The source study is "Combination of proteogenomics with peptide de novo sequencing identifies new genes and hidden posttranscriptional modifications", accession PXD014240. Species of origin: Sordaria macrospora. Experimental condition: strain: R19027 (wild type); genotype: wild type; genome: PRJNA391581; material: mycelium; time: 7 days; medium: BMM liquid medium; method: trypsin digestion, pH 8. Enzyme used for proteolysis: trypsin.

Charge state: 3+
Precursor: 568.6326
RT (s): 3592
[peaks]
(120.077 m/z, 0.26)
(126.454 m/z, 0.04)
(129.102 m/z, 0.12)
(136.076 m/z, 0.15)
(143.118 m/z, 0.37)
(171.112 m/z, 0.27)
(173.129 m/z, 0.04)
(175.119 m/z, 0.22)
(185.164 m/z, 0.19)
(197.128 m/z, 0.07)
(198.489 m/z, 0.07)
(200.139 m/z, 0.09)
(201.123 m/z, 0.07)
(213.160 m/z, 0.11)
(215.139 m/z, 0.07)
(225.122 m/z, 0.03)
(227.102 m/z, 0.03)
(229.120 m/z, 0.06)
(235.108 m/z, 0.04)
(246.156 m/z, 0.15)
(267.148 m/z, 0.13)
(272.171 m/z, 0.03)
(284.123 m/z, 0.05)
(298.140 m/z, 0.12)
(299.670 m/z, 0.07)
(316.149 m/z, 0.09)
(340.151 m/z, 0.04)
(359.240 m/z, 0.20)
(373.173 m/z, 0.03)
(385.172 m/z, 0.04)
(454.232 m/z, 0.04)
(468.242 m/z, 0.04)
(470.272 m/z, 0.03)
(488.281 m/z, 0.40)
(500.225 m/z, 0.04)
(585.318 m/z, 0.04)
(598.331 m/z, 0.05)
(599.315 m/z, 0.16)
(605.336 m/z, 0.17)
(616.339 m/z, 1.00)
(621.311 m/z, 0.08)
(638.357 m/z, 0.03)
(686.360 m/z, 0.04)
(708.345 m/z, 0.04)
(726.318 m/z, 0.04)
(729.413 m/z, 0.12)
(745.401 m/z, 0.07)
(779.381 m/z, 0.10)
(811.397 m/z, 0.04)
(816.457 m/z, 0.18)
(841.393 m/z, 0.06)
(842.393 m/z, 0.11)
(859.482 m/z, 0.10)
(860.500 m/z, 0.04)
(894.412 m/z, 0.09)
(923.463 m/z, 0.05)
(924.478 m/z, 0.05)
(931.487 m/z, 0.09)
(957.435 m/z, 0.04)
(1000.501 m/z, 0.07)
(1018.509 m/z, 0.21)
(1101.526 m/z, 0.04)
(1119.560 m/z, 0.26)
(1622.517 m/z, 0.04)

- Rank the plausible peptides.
  AVIDSVTSDSIQEIAR, 0.99

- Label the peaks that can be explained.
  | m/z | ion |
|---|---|
| 143.118 | a2 |
| 171.112 | b2 |
| 173.129 | int. VT-CO |
| 175.119 | y1 |
| 185.164 | int. VI-CO |
| 201.123 | int. VT |
| 213.160 | int. VI |
| 229.120 | int. ID |
| 246.156 | y2 |
| 298.140 | int. IDS-H2O |
| 299.670 | y5-H2O^2+ |
| 316.149 | int. IDS |
| 359.240 | y3 |
| 468.242 | b5-H2O |
| 470.272 | y4-H2O |
| 488.281 | y4 |
| 585.318 | b6 |
| 598.331 | y5-H2O |
| 599.315 | y5-NH3 |
| 616.339 | y5 |
| 686.360 | b7 |
| 729.413 | y6 |
| 816.457 | y7 |
| 931.487 | y8 |
| 957.435 | b10-H2O |
| 1000.501 | y9-H2O |
| 1018.509 | y9 |
| 1119.560 | y10 |

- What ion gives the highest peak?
  The signal at m/z 616.339 is annotated y5: the last 5 residues (QEIAR), charge 1+.

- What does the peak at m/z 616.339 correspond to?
  That peak, m/z 616.339, is y5: the last 5 residues (QEIAR), charge 1+.